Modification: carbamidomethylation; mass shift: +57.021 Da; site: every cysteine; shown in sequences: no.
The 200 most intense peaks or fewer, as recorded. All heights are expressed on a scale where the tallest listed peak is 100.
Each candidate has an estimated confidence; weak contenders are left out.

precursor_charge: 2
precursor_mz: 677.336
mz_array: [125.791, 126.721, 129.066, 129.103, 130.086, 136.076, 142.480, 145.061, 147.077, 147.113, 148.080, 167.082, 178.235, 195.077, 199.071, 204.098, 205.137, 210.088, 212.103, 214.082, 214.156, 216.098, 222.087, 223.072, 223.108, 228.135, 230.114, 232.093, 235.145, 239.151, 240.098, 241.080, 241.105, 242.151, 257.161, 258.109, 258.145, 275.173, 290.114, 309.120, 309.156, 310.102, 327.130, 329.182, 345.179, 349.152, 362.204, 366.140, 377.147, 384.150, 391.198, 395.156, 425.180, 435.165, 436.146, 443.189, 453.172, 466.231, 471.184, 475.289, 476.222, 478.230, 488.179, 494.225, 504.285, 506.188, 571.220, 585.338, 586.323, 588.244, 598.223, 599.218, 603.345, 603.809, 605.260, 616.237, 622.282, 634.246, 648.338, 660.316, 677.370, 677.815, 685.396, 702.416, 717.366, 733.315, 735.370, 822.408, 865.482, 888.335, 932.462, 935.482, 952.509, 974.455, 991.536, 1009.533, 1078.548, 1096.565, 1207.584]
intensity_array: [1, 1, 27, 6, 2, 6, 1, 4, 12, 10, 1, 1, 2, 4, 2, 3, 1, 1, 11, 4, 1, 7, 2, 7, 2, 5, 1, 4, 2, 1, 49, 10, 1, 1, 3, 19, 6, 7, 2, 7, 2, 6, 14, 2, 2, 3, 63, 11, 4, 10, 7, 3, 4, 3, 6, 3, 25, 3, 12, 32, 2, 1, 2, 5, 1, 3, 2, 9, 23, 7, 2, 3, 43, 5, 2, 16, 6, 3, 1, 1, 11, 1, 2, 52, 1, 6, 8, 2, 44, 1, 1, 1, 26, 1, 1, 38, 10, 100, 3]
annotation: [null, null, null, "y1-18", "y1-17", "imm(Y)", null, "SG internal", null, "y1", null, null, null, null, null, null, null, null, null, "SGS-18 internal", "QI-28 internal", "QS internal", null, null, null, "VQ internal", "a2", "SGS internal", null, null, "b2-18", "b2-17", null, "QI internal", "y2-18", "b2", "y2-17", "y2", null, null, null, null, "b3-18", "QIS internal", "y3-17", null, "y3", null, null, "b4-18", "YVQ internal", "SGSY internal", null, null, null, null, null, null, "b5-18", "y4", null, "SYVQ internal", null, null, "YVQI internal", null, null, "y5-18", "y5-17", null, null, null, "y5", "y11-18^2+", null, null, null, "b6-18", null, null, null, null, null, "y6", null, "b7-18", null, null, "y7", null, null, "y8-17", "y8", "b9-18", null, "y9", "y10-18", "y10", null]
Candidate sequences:
1. EQSGSYVQISQK 99%
Mods: none
Theoretical neutral mass: 1352.6572 Da
Explained intensity: 73%
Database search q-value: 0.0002
Neutral mass: 1352.657 Da

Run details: The study covers Spodoptera frugiperda and Trichoplusia ni. Sample conditions: strain: High Five; material: cells; extract: tryptic peptides, high pH reversed-phase prefractionated; method: MaxQuant Andromeda peak list, HCD FTMS. Proteolytic enzyme: trypsin. Multiply charged fragments may be listed at their singly charged m/z, since the data were charge-deconvoluted.